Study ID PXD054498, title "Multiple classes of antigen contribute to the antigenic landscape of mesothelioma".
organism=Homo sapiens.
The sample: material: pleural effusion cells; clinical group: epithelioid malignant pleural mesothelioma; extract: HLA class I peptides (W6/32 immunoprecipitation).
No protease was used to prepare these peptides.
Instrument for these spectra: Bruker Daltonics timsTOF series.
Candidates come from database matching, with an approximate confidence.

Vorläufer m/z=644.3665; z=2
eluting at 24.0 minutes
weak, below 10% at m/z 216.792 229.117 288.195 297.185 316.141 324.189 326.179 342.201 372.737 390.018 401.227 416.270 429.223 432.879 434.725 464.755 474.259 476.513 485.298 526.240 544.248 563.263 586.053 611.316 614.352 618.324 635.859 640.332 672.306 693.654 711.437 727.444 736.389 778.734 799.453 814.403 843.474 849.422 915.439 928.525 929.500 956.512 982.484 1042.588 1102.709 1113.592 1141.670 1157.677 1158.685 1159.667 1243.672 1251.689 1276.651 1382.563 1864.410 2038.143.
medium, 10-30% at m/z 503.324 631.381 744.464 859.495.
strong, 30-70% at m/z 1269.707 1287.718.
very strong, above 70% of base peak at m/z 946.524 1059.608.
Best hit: EVISDLQSKLR
Certainty: 99%
Formula: C55H98N16O19 | Calculated monoisotopic mass: 1286.7194 Da | Mass error: -0.8 ppm | Intensity explained: 78% | Bond coverage: 9 of 10 | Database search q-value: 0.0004 | From protein: DNA repair protein RAD50 (RAD50, Q92878) | Position in protein: 696-706 | Organism: Homo sapiens | Observed mass: 1286.718 Da | Residues whose order the peaks leave open: S8-K9
Marked peaks: 288.195: y2 | 503.324: y4 | 631.381: y5 | 744.464: y6 | 372.737: y6 2+ | 859.495: y7 | 946.524: y8 | 1059.608: y9 | 1158.685: y10 | 229.117: b2 | 342.201: b3 | 429.223: b4 | 544.248: b5 | 1113.592: b10 | 614.352: y5-NH3 | 727.444: y6-NH3 | 928.525: y8-H2O | 929.500: y8-NH3 | 464.755: y8-H2O 2+ | 1042.588: y9-NH3 | 1141.670: y10-NH3 | 324.189: b3-H2O | 526.240: b5-H2O | 982.484: b9-H2O | 635.859: precursor-NH3 2+ | 1287.718: precursor